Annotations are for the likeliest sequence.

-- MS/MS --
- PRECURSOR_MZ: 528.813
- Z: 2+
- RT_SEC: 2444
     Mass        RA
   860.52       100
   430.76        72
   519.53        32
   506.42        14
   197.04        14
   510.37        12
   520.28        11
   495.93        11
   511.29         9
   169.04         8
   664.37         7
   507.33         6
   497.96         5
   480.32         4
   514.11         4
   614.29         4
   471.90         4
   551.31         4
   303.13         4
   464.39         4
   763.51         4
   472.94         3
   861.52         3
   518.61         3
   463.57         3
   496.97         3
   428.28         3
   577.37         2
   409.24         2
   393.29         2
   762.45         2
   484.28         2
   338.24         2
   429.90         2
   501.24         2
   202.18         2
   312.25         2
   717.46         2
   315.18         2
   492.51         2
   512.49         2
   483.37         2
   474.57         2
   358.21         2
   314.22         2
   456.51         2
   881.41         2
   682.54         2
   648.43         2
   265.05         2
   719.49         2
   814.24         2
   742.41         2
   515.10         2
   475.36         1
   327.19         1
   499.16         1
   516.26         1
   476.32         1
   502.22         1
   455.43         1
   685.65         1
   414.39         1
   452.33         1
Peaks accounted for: 197.04 [b2], 338.24 [y2], 393.29 [b4], 409.24 [y3], 430.76 [y8^2], 480.32 [y4], 506.42 [b5], 507.33 [b5 isotope], 519.53 [precursor-H2O^2], 551.31 [y5], 577.37 [b6], 664.37 [y6], 763.51 [y7], 860.52 [y8], 861.52 [y8 isotope]
Leading candidate: PVPVIAAAYR (prob. 99%)
PTMs: none
Intensity explained: 65%
Cleavages seen: 7 of 9
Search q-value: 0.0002
Species: Haloferax volcanii

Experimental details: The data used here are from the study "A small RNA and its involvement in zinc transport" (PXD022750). The biological source of the sample is Haloferax volcanii. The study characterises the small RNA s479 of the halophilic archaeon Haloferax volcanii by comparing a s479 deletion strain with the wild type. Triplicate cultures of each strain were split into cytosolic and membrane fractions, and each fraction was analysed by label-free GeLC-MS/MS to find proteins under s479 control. Experimental condition: strain: H66; genotype: wild type; material: cells; extract: cytosolic fraction; medium: Hv-Ca medium with uracil; time: exponential phase (OD650 0.6-0.74). Digestion enzyme: trypsin. MS2 spectra: CID, acquired on LTQ Orbitrap Velos. Expect fragment mass errors of up to 0.5 m/z.